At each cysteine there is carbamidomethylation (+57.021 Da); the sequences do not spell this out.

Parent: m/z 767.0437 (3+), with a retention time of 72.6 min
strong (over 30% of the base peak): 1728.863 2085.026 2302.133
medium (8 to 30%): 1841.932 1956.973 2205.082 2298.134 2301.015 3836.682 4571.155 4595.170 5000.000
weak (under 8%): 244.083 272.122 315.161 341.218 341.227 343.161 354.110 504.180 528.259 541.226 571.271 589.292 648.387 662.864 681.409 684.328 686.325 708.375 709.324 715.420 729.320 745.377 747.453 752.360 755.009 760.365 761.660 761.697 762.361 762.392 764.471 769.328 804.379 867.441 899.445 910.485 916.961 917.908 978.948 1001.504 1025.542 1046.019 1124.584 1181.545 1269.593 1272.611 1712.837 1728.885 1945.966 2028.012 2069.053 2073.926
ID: DVGADIPMVLVGNKNDLEDER, 0.90
Molecular formula: C96H159N27O36S
Error: -3.0 ppm
Share of listed intensity explained: 41%
Precursor neutral mass: 2298.109 Da
Order not shown by the fragments: D1-V2, P7-N15, D16-R21
Annotated peaks: 1728.86 y15; 1841.93 y16; 1956.97 y17; 2028.01 y18; 2085.03 y19; 272.12 b3; 343.16 b4; 571.27 b6; 762.39 b15 2+; 867.44 b17-H2O 2+

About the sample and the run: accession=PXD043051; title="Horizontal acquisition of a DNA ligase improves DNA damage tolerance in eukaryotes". Source species: Adineta vaga. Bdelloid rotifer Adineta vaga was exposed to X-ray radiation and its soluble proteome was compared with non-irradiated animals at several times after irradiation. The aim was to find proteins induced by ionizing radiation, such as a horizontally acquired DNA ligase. The peptides come from proteins digested with trypsin. The mass spectrometer was timsTOF Pro.